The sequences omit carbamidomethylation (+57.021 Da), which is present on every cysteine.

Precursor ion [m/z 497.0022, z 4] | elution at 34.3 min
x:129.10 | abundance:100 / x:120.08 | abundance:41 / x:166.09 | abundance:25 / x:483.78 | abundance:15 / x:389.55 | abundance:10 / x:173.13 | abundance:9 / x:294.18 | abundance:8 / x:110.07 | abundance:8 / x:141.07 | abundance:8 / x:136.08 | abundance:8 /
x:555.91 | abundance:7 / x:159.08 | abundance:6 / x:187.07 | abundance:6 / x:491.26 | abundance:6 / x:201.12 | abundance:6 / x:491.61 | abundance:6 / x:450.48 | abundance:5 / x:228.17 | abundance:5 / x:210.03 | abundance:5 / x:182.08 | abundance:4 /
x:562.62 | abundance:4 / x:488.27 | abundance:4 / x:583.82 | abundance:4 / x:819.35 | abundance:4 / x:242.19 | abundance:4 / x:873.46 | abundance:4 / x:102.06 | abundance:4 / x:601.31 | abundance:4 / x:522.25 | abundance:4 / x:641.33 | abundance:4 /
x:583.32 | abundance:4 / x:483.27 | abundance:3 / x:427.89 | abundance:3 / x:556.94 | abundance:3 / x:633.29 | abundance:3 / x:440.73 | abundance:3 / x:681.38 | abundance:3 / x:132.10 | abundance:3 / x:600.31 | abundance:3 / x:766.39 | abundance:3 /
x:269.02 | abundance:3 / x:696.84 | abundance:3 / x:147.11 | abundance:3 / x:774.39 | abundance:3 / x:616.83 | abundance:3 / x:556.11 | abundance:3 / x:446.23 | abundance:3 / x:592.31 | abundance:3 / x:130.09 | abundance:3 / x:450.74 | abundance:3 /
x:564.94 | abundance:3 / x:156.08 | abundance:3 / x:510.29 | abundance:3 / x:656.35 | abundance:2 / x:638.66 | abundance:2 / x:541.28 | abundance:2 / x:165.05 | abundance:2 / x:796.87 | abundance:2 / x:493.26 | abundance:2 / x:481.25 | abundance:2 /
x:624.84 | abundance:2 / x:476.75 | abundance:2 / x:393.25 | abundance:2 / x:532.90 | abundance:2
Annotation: 166.09 -> y1; 294.18 -> y2; 393.25 -> y3; 766.39 -> y7; 491.26 -> y9^2+; 583.82 -> y11^2+; 389.55 -> y11^3+; 641.33 -> y12^2+; 427.89 -> y12^3+; 562.62 -> y15^3+; 600.31 -> y16^3+; 450.48 -> y16^4+; 638.66 -> y17^3+; 187.07 -> b2; 819.35 -> b7; 796.87 -> b15^2+; 159.08 -> a2; 102.06 -> immonium E; 120.08 -> immonium F; 450.74 -> y16^4+ M+1
Likeliest peptide: ADIKM(ox)EN(deam)GKSKGCGVVKF, 0.98
Mods: oxidation on M5 and deamidation on N7
Intensity explained: 35%
Bonds covered: 10 of 17
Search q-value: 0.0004
Protein: Heterogeneous nuclear ribonucleoprotein M (HNRNPM, P52272)
Taxon: Homo sapiens
Observed mass: 1983.980 Da

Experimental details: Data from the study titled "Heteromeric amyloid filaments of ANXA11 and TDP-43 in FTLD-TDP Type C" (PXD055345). Source organism: Homo sapiens. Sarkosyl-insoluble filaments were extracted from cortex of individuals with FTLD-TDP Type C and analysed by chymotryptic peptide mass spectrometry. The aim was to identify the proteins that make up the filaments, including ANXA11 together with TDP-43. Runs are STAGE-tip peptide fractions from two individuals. Experimental condition: material: prefrontal cortex, sarkosyl-insoluble filament extract; clinical group: FTLD-TDP type C; extract: sarkosyl-insoluble, chymotrypsin digest; fraction: 3. The digesting enzyme was chymotrypsin. The fragmentation method was HCD, and the measurements were made on Q Exactive Plus.